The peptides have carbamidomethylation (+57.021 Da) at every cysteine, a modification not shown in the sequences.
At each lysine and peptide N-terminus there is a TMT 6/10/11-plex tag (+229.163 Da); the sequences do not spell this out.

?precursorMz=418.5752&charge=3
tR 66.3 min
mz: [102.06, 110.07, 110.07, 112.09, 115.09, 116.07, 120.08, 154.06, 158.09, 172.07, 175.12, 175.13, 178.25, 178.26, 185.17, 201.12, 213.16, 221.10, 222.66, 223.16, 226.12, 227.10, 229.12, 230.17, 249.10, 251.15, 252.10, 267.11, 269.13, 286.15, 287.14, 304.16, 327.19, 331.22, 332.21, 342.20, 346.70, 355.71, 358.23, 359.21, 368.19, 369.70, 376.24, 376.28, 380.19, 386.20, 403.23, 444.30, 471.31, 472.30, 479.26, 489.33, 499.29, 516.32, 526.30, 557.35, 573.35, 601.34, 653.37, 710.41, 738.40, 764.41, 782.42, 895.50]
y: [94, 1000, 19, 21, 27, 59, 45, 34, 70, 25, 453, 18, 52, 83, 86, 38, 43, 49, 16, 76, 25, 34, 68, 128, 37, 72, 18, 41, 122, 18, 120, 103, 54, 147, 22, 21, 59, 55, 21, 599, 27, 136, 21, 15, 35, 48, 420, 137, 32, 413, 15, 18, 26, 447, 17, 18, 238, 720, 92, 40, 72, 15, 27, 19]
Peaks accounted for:
102.06,immonium E
110.07,immonium H
112.09,immonium R-NH3
158.09,y1-NH3
175.12,y1
185.17,int LV-CO
201.12,int VE-CO
213.16,int LV
223.16,int HL-CO
229.12,int VE
230.17,whole tag
249.10,int EH-H2O
251.15,int HL
267.11,int EH
286.15,y2-H2O
287.14,y2-NH3
304.16,y2
327.19,y5(2+)
331.22,a1
342.20,int LVE
359.21,b1
369.70,b4(2+)
380.19,int IEH
386.20,y3-NH3
403.23,y3
444.30,a2
472.30,b2
479.26,int EHLV
499.29,y4-NH3
516.32,y4
573.35,a3
601.34,b3
653.37,y5
710.41,a4
738.40,b4
764.41,y6-H2O
782.42,y6
895.50,y7
Possible peptides:
  EIEHLVER [0.99]
Error: +4.7 ppm
Matched intensity: 87%
Bond coverage: 7 of 7
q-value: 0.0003
Protein match: Putative sigma54 specific transcriptional regulator (Dhaf_4873, B8G0D1)
Precursor neutral mass: 1252.704 Da
Stretches of unproven order: none

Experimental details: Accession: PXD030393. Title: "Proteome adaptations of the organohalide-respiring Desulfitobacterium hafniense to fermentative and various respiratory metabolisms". This one is from Desulfitobacterium hafniense DCB-2. Experimental condition: strain: DCB-2; material: cells; extract: OFF-Gel peptide fraction; fraction: 03. The digestion used trypsin. How were the spectra acquired? On Orbitrap Fusion Lumos, using HCD.